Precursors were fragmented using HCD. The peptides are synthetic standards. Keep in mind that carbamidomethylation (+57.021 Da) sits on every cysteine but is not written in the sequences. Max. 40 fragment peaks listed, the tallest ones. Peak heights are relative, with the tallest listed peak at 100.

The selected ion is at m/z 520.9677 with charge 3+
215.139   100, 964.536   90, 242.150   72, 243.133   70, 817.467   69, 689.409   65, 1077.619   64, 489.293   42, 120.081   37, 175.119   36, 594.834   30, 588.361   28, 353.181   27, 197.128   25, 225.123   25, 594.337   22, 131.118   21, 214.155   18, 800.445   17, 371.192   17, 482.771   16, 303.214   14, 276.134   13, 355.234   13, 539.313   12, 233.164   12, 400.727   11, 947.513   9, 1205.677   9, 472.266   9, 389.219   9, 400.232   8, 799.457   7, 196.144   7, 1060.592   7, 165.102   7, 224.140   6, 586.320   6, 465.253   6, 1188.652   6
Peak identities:
120.081  F immonium
175.119  y1
214.155  internal-LQ-CO
215.139  a2
225.123  b2-H2O
242.150  internal-LQ
243.133  b2
276.134  internal-FQ
303.214  y2
353.181  internal-ELQ-H2O
355.234  internal-LQL
371.192  internal-ELQ
389.219  internal-QLF
400.232  y6-H2O++
400.727  y6-NH3++
472.266  y3-NH3
482.771  y7++
489.293  y3
539.313  y8++
588.361  y4
594.337  y9-H2O++
594.834  y9-NH3++
689.409  y5
799.457  y6-H2O
800.445  y6-NH3
817.467  y6
947.513  y7-NH3
964.536  y7
1060.592  y8-NH3
1077.619  y8
1188.652  y9-NH3
1205.677  y9
Potential peptides: {"IELQLFQTVWKR": 0.99}
Formula: C74H117N19O18 | Monoisotopic mass: 1559.8824 Da | Share of listed intensity explained: 91% | Cleavages seen: 10 of 11 | Order not fixed by the main ion series: I1-E2